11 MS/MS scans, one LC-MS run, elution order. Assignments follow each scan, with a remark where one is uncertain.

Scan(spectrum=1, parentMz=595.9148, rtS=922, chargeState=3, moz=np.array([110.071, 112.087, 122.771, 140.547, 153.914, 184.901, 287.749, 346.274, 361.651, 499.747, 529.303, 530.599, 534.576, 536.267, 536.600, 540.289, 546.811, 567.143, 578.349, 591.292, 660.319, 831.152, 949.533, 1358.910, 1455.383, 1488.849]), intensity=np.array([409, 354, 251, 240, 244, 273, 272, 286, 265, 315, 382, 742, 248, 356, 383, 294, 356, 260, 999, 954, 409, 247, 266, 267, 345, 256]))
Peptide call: no reliable match

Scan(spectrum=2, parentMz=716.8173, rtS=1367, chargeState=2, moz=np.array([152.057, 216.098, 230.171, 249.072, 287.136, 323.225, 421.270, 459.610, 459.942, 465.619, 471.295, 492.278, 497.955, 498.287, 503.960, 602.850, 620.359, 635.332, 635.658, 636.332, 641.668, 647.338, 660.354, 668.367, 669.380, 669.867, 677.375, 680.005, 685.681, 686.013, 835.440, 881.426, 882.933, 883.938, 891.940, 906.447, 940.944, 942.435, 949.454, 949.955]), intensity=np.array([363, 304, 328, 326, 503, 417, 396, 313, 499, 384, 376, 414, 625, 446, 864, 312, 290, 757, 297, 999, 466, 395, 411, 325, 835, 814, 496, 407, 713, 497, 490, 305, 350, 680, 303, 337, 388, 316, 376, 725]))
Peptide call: no reliable match

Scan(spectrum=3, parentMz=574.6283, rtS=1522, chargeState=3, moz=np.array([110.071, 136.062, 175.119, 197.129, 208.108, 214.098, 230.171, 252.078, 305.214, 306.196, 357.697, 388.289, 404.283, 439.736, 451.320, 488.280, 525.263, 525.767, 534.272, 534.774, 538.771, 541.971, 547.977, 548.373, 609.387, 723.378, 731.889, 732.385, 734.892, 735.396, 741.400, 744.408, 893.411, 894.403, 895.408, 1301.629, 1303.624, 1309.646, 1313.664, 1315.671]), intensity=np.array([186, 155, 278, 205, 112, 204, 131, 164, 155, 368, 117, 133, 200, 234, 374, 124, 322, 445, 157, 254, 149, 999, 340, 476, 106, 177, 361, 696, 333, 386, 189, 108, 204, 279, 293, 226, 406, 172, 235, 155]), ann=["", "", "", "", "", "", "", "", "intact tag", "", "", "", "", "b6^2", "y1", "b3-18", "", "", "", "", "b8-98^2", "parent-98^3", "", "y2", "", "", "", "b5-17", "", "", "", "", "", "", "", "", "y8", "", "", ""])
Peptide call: [+304.2071]-GGSSRES[+79.9663]EPK[+304.2071]
Chance of being right: 40%
Other candidates: [+304.2071]-GGS[+79.9663]SRESEPK[+304.2071] (25%); [+304.2071]-GGSS[+79.9663]RESEPK[+304.2071] (5%); anything else (30%)

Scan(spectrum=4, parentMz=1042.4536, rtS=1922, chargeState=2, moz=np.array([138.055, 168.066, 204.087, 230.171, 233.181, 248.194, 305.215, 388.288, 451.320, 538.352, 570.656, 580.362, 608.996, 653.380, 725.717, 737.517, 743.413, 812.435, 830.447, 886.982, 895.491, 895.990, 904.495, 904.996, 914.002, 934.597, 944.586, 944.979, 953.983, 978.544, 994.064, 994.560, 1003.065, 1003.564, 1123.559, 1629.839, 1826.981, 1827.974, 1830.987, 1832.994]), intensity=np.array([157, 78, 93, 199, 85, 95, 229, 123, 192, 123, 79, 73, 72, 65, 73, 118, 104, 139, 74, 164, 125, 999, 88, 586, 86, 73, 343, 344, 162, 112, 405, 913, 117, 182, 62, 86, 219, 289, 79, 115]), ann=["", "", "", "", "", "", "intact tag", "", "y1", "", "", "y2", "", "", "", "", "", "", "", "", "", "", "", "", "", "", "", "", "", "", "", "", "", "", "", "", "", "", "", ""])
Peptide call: [+42.0106]-DNRNTQMY[+79.9663]TEEEK[+304.2071]
Chance of being right: 30%
Other candidates: [+42.0106]-DNRNT[+79.9663]QMYTEEEK[+304.2071] (10%); [+42.0106]-DNRNTQMYT[+79.9663]EEEK[+304.2071] (10%); anything else (50%)

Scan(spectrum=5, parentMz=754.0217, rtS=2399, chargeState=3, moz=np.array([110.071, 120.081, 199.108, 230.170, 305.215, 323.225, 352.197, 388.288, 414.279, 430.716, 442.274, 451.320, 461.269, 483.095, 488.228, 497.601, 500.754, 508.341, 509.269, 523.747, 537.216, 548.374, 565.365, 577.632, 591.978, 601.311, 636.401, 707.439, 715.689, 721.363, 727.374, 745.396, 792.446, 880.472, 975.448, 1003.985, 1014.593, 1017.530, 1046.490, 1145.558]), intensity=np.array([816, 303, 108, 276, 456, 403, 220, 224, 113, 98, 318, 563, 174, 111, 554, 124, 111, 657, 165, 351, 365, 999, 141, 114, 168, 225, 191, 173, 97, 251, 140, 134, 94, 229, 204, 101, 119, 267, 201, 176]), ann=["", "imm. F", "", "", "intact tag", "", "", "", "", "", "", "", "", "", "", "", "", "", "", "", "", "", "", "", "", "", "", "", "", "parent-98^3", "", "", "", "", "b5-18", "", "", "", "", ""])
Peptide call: [+304.2071]-T[+79.9663]C[+57.0215]SLFM[+15.9949]RNIAPNIS[+79.9663]R
Chance of being right: 25%
Other candidates: [+304.2071]-T[+79.9663]C[+57.0215]S[+79.9663]LFM[+15.9949]RNIAPNISR (20%); [+304.2071]-TC[+57.0215]S[+79.9663]LFM[+15.9949]RNIAPNIS[+79.9663]R (15%); anything else (40%)

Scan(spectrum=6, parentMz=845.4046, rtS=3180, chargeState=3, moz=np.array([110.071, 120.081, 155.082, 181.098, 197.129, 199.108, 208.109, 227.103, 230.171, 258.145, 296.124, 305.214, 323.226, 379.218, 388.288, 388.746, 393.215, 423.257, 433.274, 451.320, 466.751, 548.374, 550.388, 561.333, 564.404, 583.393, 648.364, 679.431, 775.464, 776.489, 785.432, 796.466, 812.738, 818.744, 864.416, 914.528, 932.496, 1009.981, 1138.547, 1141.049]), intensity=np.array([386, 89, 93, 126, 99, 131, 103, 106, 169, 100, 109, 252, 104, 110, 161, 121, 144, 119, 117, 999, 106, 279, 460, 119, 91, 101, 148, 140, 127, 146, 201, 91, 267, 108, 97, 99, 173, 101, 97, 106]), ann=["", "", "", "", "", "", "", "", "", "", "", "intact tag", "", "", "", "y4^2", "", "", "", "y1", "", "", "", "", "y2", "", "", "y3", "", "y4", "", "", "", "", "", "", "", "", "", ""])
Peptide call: [+304.2071]-STAAPLT[+79.9663]M[+15.9949]T[+79.9663]MC[+57.0215]LPDLK[+304.2071]
Chance of being right: 30%
Other candidates: [+304.2071]-STAAPLT[+79.9663]MT[+79.9663]M[+15.9949]C[+57.0215]LPDLK[+304.2071] (25%); anything else (45%)

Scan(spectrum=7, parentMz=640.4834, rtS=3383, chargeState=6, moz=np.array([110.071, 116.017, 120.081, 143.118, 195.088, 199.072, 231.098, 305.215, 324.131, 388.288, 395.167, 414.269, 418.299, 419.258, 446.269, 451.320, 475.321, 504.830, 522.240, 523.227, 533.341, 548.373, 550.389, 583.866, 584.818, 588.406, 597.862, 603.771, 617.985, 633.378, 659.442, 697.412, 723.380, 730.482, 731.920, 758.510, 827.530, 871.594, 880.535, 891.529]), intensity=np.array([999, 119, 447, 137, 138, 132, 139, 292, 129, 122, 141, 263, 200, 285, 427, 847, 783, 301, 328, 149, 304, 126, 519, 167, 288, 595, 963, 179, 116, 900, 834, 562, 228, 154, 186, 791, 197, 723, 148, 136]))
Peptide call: unidentified

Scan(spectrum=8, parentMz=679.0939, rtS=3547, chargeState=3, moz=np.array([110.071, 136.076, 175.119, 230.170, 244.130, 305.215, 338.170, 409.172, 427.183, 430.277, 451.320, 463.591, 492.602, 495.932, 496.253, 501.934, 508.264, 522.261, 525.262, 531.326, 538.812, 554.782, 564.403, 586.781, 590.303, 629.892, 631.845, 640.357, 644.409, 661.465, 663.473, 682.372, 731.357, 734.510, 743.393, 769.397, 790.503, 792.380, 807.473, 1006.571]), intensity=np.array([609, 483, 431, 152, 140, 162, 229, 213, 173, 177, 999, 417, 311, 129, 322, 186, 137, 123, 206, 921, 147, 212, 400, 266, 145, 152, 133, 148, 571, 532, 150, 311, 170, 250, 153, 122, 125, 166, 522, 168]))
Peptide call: no peptide assigned

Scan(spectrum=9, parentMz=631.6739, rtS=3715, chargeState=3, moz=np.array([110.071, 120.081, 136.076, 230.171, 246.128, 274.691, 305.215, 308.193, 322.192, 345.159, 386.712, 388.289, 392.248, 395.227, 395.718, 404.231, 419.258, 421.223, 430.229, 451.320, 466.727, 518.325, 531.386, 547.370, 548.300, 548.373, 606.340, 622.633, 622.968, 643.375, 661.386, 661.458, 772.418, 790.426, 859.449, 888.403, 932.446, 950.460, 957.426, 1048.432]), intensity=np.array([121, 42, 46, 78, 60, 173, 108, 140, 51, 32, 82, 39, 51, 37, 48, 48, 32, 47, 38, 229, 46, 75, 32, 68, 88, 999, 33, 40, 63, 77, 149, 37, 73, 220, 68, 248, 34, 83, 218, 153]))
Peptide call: unassigned

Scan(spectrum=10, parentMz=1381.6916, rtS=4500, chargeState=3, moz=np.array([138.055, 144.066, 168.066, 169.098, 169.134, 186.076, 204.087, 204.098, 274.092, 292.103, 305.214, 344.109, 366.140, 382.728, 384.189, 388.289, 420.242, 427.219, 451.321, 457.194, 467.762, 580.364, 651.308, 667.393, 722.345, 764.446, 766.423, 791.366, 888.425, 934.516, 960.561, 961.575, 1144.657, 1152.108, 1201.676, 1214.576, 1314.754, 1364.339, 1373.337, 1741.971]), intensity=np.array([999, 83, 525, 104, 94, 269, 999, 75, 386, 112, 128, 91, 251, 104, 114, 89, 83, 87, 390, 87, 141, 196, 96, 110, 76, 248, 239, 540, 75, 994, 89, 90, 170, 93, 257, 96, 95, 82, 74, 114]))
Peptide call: no reliable match

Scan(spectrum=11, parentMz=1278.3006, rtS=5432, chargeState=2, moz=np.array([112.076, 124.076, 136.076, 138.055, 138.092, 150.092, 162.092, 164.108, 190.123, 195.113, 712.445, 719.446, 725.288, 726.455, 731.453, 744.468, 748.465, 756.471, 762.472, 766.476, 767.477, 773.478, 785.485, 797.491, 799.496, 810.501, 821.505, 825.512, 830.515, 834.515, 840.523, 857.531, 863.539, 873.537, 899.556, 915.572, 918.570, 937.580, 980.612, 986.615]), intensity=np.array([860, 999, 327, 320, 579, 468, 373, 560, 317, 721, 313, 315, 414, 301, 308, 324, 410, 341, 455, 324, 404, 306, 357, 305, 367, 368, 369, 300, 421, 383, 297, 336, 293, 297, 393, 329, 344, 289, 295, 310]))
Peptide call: none found

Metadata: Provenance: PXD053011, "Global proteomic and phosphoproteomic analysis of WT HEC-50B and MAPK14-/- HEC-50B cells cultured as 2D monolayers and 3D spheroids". Organism(s): Homo sapiens. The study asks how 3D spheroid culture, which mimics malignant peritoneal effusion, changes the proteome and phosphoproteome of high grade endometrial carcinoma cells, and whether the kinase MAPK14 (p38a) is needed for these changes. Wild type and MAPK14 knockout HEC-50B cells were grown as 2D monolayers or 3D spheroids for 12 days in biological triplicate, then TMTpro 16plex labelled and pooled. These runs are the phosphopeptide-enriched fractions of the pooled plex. Proteolysis was carried out with trypsin. Tandem mass spectra were obtained on Orbitrap Exploris 480 by means of HCD fragmentation.